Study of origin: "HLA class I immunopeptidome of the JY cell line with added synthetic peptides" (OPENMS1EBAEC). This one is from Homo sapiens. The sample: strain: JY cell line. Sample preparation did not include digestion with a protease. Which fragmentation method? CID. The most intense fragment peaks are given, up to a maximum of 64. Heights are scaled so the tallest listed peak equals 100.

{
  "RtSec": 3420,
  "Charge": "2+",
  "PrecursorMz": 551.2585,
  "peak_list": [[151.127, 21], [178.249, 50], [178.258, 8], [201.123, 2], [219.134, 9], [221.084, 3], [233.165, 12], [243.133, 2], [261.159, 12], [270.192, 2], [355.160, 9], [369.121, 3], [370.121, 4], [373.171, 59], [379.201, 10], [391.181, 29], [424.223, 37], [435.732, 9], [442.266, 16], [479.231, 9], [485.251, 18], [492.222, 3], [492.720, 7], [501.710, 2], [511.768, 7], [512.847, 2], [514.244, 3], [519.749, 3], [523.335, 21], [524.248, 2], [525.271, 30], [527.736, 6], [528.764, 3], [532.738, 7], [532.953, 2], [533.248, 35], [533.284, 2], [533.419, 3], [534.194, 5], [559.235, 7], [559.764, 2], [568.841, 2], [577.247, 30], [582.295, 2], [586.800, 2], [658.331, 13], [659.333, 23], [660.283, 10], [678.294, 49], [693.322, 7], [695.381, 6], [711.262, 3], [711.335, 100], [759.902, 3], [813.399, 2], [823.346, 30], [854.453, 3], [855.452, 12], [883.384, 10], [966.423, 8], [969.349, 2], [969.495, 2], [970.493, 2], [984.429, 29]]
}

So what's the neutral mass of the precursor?
Result 1100.502 Da; calc: (m/z − 1.00728) × 2.

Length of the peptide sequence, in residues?
Peptide length = 10 residues.

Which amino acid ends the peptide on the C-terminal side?
V, that is, valine.

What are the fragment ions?
y2+ +TV at 219.134 | y4+ +GD at 391.181 | y6+ +GE at 577.247 | y7+ +T at 678.294 | b2+ +FL at 261.159 | b3+ +Y at 424.223 | b4+ +T at 525.271 | b5+ +G at 582.295 | b6+ +E at 711.335 | b8+ +GD at 883.384 | b9+ +T at 984.429 | y2-H2O+ at 201.123 | y4-H2O+ at 373.171 | y6-H2O+ at 559.235 | y7-H2O+ at 660.283 | y8-H2O+ at 823.346 | b6-H2O+ at 693.322 | b9-H2O+ at 966.423 | a2+ at 233.165

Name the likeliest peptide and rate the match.
FLYTGEGDTV (0.99)

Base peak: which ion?
m/z 711.335 represents b6+, namely the first 6 residues (FLYTGE), charge 1+.

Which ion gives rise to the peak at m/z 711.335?
The peak at m/z 711.335 is the ion b6+, which here means the first 6 residues (FLYTGE), charge 1+.

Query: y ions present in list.
y2, y4, y6 and y7.

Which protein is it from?
E3 ubiquitin-protein ligase XIAP (XIAP, P98170), residues 52 to 61.